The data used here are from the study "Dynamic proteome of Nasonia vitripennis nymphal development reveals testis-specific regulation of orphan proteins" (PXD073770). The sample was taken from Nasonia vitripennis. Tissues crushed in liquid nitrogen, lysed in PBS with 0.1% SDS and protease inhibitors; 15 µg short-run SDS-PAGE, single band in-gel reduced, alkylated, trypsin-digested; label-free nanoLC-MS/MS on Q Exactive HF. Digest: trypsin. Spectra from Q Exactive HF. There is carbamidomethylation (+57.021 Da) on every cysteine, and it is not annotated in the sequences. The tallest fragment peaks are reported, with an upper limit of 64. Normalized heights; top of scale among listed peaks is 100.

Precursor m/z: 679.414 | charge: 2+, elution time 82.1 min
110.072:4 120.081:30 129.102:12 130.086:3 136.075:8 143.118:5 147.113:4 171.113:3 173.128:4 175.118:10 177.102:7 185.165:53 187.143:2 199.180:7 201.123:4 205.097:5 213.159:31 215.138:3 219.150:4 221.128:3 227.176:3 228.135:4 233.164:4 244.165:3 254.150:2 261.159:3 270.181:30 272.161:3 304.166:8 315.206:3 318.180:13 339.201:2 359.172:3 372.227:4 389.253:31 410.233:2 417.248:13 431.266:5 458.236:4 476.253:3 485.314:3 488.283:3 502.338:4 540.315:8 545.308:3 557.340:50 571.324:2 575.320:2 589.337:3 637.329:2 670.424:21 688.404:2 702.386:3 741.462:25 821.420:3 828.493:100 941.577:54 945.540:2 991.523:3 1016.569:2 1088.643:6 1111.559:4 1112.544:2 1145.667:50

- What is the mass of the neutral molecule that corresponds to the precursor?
  Take the m/z, subtract 1.00728, multiply what remains by 2, and you get 1356.813 Da.

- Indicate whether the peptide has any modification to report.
  No modification to report.

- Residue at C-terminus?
  Residue: arginine (R).

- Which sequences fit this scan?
  LVGFISAIPATLR
P(correct): 0.99
Could also be: none

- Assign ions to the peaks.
  828.493 (y8+), 941.577 (y9+), 185.165 (a2+), 1145.667 (y11+), 557.340 (y5+), 389.253 (y3+), 213.159 (b2+), 120.081 (imm(F)), 270.181 (b3+), 741.462 (y7+), 670.424 (y6+), 318.180 (GFI internal), 417.248 (b4+), 175.118 (y1+), 304.166 (VGF internal), 540.315 (y5-NH3+), 177.102 (GF-CO internal), 1088.643 (y10+), 205.097 (GF internal), 372.227 (y3-NH3+), 201.123 (IS internal), 173.128 (IS-CO internal), 233.164 (FI-CO internal), 215.138 (TL internal), 261.159 (FI internal), 272.161 (ISA internal), 688.404 (b7+), 187.143 (TL-CO internal), 254.150 (ISA-H2O internal)

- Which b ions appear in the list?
  b2, b3, b4 and b7.